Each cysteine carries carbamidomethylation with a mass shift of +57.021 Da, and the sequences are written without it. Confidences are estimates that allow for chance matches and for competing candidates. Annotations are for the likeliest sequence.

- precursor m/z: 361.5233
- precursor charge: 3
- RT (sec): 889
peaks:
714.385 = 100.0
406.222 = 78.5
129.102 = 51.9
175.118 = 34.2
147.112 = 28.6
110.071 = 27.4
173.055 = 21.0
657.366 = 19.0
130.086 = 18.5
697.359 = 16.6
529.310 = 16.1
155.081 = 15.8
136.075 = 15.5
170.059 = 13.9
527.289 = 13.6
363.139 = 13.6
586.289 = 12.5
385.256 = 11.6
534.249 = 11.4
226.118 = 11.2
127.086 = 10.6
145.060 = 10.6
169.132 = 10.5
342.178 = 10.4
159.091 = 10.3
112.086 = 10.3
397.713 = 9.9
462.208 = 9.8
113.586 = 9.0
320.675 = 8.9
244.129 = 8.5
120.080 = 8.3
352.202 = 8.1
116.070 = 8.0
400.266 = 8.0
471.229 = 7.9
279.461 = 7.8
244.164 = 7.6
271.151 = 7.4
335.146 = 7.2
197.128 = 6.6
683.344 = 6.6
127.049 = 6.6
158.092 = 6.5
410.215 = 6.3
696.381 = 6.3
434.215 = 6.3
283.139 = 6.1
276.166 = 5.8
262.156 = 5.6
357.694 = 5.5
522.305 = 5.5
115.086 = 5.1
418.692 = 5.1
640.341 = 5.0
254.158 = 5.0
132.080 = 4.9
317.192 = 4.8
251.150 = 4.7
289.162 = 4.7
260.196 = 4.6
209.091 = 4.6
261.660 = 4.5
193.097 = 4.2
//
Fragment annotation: 112.086 Imm-R-NH3, 127.086 PG-CO internal, 129.102 y1-H2O, 130.086 y1-NH3, 145.060 a2, 147.112 y1, 155.081 PG internal, 169.132 VP-CO internal, 173.055 b2, 197.128 VP internal, 244.129 a3, 244.164 y2, 254.158 RP internal, 271.151 y7+++, 283.139 PGQ internal, 320.675 y5-NH3++, 357.694 y6++, 397.713 y7-NH3++, 400.266 y3, 406.222 y7++, 471.229 GQER internal, 529.310 y4, 640.341 y5-NH3, 657.366 y5, 696.381 y6-H2O, 697.359 y6-NH3, 714.385 y6
Interpretation: DGVPGQERPK (almost certain)
PTMs: none; Precursor error: -3.3 ppm; Bonds covered: 8 of 9; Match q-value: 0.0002; Neutral mass: 1081.548 Da

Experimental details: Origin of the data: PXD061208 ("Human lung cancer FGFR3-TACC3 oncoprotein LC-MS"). Sample organism: Homo sapiens. The study looks for interaction partners that may mediate oncogenesis driven by the FGFR3-TACC3 fusion in lung cancer. FLAG immunoprecipitates from A549 cells expressing FGFR3 or one of two FGFR3-TACC3 fusion variants (FTS, FTL) were analysed by label-free quantitative proteomics. RIPA lysis, anti-FLAG M2 bead immunoprecipitation, FASP trypsin digestion; nanoLC (C18, 60 min gradient) on Orbitrap Exploris 480 with FAIMS (-40/-60 V), DDA HCD, label-free. Recorded for this sample: strain: A549; material: cell lysate immunoprecipitate; genotype: FGFR3 overexpression; extract: anti-FLAG immunoprecipitation. Digest: trypsin. MS2 spectra: HCD, acquired on Orbitrap Exploris 480.